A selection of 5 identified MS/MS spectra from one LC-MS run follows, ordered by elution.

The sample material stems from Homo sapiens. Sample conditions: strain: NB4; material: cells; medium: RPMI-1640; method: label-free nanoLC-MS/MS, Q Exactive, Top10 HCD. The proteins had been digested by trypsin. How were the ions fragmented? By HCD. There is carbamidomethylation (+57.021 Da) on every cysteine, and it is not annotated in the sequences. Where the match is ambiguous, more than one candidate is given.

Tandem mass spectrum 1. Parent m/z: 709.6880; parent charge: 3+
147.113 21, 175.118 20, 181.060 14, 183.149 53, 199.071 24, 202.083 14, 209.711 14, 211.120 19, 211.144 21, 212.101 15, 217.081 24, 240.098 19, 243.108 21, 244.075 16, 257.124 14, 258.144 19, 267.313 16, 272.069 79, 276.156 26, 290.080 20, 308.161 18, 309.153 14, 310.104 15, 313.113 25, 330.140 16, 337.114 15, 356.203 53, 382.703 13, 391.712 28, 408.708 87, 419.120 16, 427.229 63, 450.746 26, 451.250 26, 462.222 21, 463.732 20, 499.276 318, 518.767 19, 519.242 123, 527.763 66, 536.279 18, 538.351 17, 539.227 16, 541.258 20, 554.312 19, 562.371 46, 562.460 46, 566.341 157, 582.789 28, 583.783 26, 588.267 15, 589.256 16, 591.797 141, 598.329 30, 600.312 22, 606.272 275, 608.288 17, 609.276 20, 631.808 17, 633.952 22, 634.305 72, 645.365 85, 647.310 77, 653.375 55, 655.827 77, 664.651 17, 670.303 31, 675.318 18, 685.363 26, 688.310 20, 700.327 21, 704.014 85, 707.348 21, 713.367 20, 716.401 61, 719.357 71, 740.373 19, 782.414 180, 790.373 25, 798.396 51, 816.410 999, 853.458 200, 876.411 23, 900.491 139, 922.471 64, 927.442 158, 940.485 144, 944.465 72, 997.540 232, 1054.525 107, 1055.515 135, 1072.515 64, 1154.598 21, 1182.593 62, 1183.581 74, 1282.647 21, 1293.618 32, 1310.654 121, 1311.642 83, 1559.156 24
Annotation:
y1 +K: 147.113
y2 +E: 276.156
y4 +GE: 462.222
y5 +G: 519.242
y6 +S: 606.272
y7 +L: 719.357
y8 +P: 816.410
y8++: 408.708
y9 +Q: 944.465
y10 +Q: 1072.515
b3 +ARQ: 356.203
b5 +PL: 566.341
b6 +S: 653.375
b7 +E: 782.414
b7++: 391.712
b8 +A: 853.458
b8++: 427.229
b9 +S: 940.485
b10 +N: 1054.525
b10++: 527.763
b11 +Q: 1182.593
b11++: 591.797
b12 +Q: 1310.654
b12++: 655.827
y2-H2O: 258.144
y6-H2O: 588.267
y8-H2O: 798.396
y9-NH3: 927.442
y9-H2O++: 463.732
b2-NH3: 211.120
b7-H2O++: 382.703
b9-H2O: 922.471
b10-H2O++: 518.767
b11-H2O++: 582.789
b12-NH3: 1293.618
b12-NH3++: 647.310
a11: 1154.598
a12: 1282.647
PL-CO internal: 183.149
SE-H2O internal: 199.071
SN internal: 202.083
PL internal: 211.144
SE internal: 217.081
NQ internal: 243.108
QQ internal: 257.124
SNQ internal: 330.140
PLSGGE internal: 541.258
Suggested sequence: ARQPLSEASNQQPLSGGEEK selected as M+1
ID confidence: 0.90
Modifications: none | Elemental formula: C87H144N28O34 | Calculated monoisotopic mass: 2125.0400 Da | Observed mass: 2126.042 Da (M+1 peak) | Order not fixed by the main ion series: A1-Q3, P4-L5, G17-E18

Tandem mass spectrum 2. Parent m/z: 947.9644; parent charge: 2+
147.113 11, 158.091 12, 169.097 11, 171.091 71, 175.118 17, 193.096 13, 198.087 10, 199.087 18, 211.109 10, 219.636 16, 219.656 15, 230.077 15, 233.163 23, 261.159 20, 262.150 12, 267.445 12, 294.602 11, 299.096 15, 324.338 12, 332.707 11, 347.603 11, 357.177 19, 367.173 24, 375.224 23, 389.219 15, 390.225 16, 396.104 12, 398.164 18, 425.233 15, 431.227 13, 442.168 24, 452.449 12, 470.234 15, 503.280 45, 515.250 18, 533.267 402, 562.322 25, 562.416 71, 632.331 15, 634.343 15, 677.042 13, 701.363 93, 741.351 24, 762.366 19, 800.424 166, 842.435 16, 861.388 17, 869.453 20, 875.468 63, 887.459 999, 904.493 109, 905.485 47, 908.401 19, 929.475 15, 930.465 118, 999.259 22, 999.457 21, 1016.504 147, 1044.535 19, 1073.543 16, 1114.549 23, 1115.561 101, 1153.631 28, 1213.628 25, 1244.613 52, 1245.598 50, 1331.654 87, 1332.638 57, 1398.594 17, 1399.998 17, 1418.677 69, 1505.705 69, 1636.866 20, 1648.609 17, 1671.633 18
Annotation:
y1 +R: 175.118
y2 +S: 262.150
y5 +PSS: 533.267
y6 +V: 632.331
y8 +PA: 800.424
y9 +S: 887.459
y10 +E: 1016.504
y11 +V: 1115.561
y12 +E: 1244.613
y13 +S: 1331.654
y14 +S: 1418.677
y15 +S: 1505.705
b2 +FL: 261.159
b3 +Q: 389.219
y1-NH3: 158.091
y5-H2O: 515.250
y9-H2O: 869.453
y10-NH3: 999.457
b8-NH3: 861.388
a2: 233.163
PA internal: 169.097
Suggested sequence: FLQSSSEVESPAVPSSSR selected as M+1
ID confidence: 0.90
Modifications: none | Elemental formula: C80H128N22O31 | Calculated monoisotopic mass: 1892.9116 Da | Observed mass: 1893.914 Da (M+1 peak) | Order not fixed by the main ion series: F1-L2, P11-A12, P14-S16

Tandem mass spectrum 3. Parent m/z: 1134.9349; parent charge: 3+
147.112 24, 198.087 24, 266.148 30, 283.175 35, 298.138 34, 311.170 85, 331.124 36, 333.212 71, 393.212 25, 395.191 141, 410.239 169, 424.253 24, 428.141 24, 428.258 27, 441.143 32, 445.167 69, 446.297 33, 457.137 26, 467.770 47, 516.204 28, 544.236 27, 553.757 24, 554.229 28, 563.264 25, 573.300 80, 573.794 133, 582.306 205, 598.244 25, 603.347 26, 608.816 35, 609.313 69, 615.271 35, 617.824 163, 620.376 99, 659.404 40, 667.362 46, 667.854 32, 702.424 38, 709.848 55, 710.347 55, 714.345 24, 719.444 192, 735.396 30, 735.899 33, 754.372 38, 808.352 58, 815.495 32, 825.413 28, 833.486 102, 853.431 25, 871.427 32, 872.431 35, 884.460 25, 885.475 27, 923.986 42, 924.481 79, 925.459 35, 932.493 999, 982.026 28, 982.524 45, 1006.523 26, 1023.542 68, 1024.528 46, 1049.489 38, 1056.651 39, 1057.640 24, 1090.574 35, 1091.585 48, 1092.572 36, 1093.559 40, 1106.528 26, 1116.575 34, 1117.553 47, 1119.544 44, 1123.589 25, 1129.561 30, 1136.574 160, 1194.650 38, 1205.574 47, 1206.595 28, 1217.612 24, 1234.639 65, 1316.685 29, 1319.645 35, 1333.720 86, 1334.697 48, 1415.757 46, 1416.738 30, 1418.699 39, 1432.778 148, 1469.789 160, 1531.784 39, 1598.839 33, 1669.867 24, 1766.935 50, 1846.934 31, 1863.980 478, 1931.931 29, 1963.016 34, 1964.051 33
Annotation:
y1 +K: 147.112
y3 +SV: 333.212
y4 +I: 446.297
y6 +NV: 659.404
y8 +GV: 815.495
y10 +LQ: 1056.651
y14: 1469.789
y14++: 735.396
y15 +E: 1598.839
y16 +A: 1669.867
y17 +P: 1766.935
y18 +P: 1863.980
y18++: 932.493
y19 +V: 1963.016
y19++: 982.026
y18-NH3: 1846.934
y18-NH3++: 923.986
b6-NH3: 710.347
b10-CH4SO: 1091.585
PPA internal: 266.148
PAE internal: 298.138
TND internal: 331.124
PPAE internal: 395.191
NIVP internal: 424.253
NTND internal: 445.167
y14++ 13C: 735.899
y18-NH3++ 13C: 924.481
y19++ 13C: 982.524
Suggested sequence: [+43.0058]-M[+15.9949]NIVPIVNTNDAVVPPAEPNSDLQGVNVISVK
ID confidence: 0.90
Modifications: carbamylation on the N-terminus and oxidation on M1 | Elemental formula: C147H244N40O50S | Calculated monoisotopic mass: 3401.7501 Da | Observed mass: 3401.783 Da | Order not fixed by the main ion series: M1-V13, P19-D22, L23-Q24, G25-V26, N27-V28, S30-V31

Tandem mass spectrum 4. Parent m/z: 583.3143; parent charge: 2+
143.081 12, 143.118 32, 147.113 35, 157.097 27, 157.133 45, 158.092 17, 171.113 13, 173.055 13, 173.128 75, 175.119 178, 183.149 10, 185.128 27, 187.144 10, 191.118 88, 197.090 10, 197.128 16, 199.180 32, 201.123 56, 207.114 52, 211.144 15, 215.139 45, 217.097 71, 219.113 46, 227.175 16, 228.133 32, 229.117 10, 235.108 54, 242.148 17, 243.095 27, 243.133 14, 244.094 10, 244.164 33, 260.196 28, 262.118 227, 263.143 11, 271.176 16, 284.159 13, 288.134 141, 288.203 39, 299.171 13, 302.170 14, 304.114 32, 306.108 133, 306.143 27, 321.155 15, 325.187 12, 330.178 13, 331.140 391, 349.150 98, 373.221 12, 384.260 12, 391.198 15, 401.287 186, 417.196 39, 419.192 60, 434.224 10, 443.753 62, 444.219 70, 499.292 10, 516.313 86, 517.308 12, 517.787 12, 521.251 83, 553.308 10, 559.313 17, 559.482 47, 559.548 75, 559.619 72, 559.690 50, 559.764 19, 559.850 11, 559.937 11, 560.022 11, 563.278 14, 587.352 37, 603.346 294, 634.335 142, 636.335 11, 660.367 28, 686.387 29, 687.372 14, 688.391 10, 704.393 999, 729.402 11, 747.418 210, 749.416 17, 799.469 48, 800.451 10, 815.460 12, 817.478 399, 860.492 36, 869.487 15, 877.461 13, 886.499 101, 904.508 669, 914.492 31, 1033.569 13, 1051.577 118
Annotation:
y1 +R: 175.119
y2 +I: 288.203
y3 +L: 401.287
y4 +D: 516.313
y5 +S: 603.346
y6 +T: 704.393
y7 +L: 817.478
y8 +S: 904.508
y9 +F: 1051.577
b2 +[+43.0058]-AF: 262.118
b3 +S: 349.150
b5 +LT: 563.278
y1-NH3: 158.092
y2-NH3: 271.176
y3-NH3: 384.260
y4-NH3: 499.292
y6-H2O: 686.387
y6-NH3: 687.372
y7-H2O: 799.469
y7-NH3: 800.451
y8-H2O: 886.499
y8-H2O++: 443.753
y9-H2O: 1033.569
b3-H2O: 331.140
b4-H2O: 444.219
a3: 321.155
SL-CO internal: 173.128
LT-CO internal: 187.144
LT-H2O internal: 197.128
LI-CO internal: 199.180
SL internal: 201.123
FS-CO internal: 207.114
LT internal: 215.139
FS-H2O internal: 217.097
LI internal: 227.175
DL internal: 229.117
FS internal: 235.108
SLT-H2O internal: 284.159
SLT internal: 302.170
TSD internal: 304.114
LTSD internal: 417.196
Suggested sequence: [+43.0058]-AFSLTSDLIR
ID confidence: 0.99
Modifications: carbamylation on the N-terminus | Elemental formula: C51H84N14O17 | Calculated monoisotopic mass: 1164.6139 Da | Observed mass: 1164.614 Da | Order not fixed by the main ion series: none

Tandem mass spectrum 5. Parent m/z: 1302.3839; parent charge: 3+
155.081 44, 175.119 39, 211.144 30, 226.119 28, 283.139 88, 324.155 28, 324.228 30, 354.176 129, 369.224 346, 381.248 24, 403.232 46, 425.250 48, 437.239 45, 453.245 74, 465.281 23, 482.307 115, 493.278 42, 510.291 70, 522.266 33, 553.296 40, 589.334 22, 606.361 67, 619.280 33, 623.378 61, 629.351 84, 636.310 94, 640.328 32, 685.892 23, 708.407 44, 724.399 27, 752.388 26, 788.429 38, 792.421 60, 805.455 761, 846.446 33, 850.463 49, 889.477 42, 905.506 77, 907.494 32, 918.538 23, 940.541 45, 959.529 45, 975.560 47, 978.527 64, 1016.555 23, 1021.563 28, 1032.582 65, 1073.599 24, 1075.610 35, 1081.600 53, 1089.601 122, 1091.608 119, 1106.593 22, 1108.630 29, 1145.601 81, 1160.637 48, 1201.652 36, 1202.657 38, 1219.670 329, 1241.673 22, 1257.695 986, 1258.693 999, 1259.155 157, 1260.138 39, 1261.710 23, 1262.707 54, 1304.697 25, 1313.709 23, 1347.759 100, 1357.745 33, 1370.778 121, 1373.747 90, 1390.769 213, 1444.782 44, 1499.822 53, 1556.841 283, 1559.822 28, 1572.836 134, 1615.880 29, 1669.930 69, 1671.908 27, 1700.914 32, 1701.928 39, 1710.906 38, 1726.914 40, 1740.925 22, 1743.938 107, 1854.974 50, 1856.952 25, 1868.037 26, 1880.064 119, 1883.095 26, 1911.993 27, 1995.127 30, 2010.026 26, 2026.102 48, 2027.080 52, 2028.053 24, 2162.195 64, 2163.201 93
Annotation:
y1 +R: 175.119
y3 +PP: 369.224
y4 +L: 482.307
y6 +PE: 708.407
y7 +P: 805.455
y7++: 403.232
y8 +L: 918.538
y9 +G: 975.560
y10 +G: 1032.582
y11 +G: 1089.601
y12 +A: 1160.637
y13 +P: 1257.695
y13++: 629.351
y14 +L: 1370.778
y14++: 685.892
y15 +E: 1499.822
y16 +G: 1556.841
y17 +L: 1669.930
y19 +PL: 1880.064
y19++: 940.541
y22 +PAN: 2162.195
y22++: 1081.600
b7: 724.399
b10 +SPL: 1021.563
b13 +GAL: 1262.707
b14 +Q: 1390.769
b17 +PGA: 1615.880
b18 +Q: 1743.938
y4-NH3: 465.281
y7-NH3: 788.429
y27-NH3++: 1313.709
b3-NH3++: 155.081
b14-NH3: 1373.747
b18-NH3: 1726.914
PL internal: 211.144
QP internal: 226.119
QPG internal: 283.139
PPE internal: 324.155
PLL internal: 324.228
QPGA internal: 354.176
PGIL internal: 381.248
LPPE internal: 437.239
PAGGGL internal: 453.245
PANPL internal: 493.278
PLLGE internal: 510.291
PGAQPA internal: 522.266
PGILGD internal: 553.296
PANPLL internal: 606.361
PLLGEL internal: 623.378
y13 13C: 1258.693
y22 13C: 2163.201
Suggested sequence: [+43.0058]-KPGILGDSPLGALQPGAQPANPLLGELPAGGGLPPELPPR
ID confidence: 0.99
Modifications: carbamylation on the N-terminus | Elemental formula: C176H286N48O52 | Calculated monoisotopic mass: 3904.1211 Da | Observed mass: 3904.130 Da | Order not fixed by the main ion series: K1-D7, S8-L10, G11-L13, P15-A17, P19-N21, P22-L23, P35-E36